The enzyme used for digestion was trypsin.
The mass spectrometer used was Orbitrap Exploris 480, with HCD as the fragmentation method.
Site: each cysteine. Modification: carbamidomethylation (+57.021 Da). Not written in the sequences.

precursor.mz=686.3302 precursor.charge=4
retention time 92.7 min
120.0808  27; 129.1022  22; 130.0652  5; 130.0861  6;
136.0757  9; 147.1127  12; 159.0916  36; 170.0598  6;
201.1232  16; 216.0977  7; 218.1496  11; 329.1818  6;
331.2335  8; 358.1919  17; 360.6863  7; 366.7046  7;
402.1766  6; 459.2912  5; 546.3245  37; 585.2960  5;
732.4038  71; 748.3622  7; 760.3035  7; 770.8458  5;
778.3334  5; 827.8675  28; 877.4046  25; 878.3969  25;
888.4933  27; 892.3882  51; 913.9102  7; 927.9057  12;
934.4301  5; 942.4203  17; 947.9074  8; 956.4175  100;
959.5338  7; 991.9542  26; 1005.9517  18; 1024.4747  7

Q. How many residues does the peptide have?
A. 23 amino acid residues.

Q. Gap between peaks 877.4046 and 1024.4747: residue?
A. Subtraction gives 147.0701, which matches the residue mass of phenylalanine (F) (147.0684).

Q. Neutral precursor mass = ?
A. 2741.292 Da. Working: subtract the proton mass 1.00728 from the m/z, then multiply by 4.

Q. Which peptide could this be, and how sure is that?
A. DLERAYEFAERCNEAGVWSQLAK (confidence 0.99)

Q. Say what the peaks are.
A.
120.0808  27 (immonium F); 129.1022  22 (y1-H2O+); 130.0652  5 (?); 130.0861  6 (y1-NH3+);
136.0757  9 (immonium Y); 147.1127  12 (y1+); 159.0916  36 (immonium W); 170.0598  6 (?);
201.1232  16 (a2+); 216.0977  7 (SQ internal); 218.1496  11 (y2+); 329.1818  6 (SQL internal);
331.2335  8 (y3+); 358.1919  17 (y6-NH3++); 360.6863  7 (?); 366.7046  7 (y6++);
402.1766  6 (WSQ internal); 459.2912  5 (y4+); 546.3245  37 (y5+); 585.2960  5 (b5+);
732.4038  71 (y6+); 748.3622  7 (b6+); 760.3035  7 (?); 770.8458  5 (b12++);
778.3334  5 (?); 827.8675  28 (b13++); 877.4046  25 (b7+); 878.3969  25 (?);
888.4933  27 (y8+); 892.3882  51 (b14++); 913.9102  7 (?); 927.9057  12 (b15++);
934.4301  5 (?); 942.4203  17 (?); 947.9074  8 (b16-NH3++); 956.4175  100 (b16++);
959.5338  7 (y9+); 991.9542  26 (?); 1005.9517  18 (b17++); 1024.4747  7 (b8+)

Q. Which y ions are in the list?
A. y1, y2, y3, y4, y5, y6, y8 and y9.